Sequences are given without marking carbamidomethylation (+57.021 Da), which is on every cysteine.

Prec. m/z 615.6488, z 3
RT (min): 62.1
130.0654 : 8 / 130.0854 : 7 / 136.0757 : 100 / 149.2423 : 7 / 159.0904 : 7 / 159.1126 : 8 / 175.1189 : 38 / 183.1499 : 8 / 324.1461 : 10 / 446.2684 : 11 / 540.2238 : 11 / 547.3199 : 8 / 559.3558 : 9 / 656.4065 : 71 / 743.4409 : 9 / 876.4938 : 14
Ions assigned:
m/z 175.1189: y1 +R
m/z 446.2684: y4 +ASL
m/z 559.3558: y5 +L
m/z 656.4065: y6 +P
m/z 876.4938: y8 +GY
m/z 324.1461: b2 +HW
m/z 540.2238: b4 +SE
m/z 136.0757: imm Y
m/z 159.0904: imm W
Hits: {"HWSEQTSIGYPLASLR": "90%"}
Modified residues: none
Molecular formula: C83H125N23O25
Monoisotopic mass: 1843.9217 Da
Mass error: +1.6 ppm
Matched intensity: 83%
Backbone bonds with an ion: 7 of 15
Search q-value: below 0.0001
Order not shown by the fragments: H1-W2, S3-E4, Q5-I8, G9-Y10, A13-L15

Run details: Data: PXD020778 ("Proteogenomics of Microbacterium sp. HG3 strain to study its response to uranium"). The sample derives from Microbacterium sp. Recorded for this sample: strain: HG3. Enzymatic digestion was performed using trypsin. Instrument = Q Exactive HF.